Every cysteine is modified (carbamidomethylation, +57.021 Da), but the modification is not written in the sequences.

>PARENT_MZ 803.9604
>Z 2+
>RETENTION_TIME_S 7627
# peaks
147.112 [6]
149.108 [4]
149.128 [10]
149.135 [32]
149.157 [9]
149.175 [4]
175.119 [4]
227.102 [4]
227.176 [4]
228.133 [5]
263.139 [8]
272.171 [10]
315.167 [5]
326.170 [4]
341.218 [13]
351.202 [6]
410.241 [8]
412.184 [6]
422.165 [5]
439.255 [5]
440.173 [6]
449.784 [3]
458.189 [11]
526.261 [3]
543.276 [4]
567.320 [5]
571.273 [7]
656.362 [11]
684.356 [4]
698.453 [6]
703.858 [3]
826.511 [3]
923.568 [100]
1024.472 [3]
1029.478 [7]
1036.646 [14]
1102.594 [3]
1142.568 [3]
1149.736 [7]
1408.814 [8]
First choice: PTGSDLLPGAPILSLR 0.90
Elemental formula: C72H123N19O22; Monoisotopic mass: 1605.9090 Da; Intensity explained: 55%; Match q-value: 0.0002; Source protein: Serine/threonine-protein kinase 11-interacting protein (STK11IP, Q8N1F8); Taxon: Homo sapiens; Order not fixed by the main ion series: P1-T2, G3-D5, G9-A10, P11-L15
Peak assignments: 175.119 = y1 | 227.176 = int LL | 228.133 = a3 | 439.255 = int DLLP | 440.173 = b5-H2O | 458.189 = b5 | 543.276 = a6 | 571.273 = b6 | 656.362 = a7 | 684.356 = b7 | 698.453 = y6 | 826.511 = y8 | 923.568 = y9 | 1036.646 = y10 | 1149.736 = y11 | 1408.814 = y14

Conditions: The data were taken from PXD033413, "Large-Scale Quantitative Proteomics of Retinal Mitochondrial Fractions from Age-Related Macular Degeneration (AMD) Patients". Organism(s): Homo sapiens. Conditions of this sample: material: retinal pigment epithelium, organelle-enriched fraction; clinical group: no AMD (Minnesota Grading System stage 1). The enzyme used for digestion was trypsin. Measurements were performed with Orbitrap Fusion Lumos as the instrument.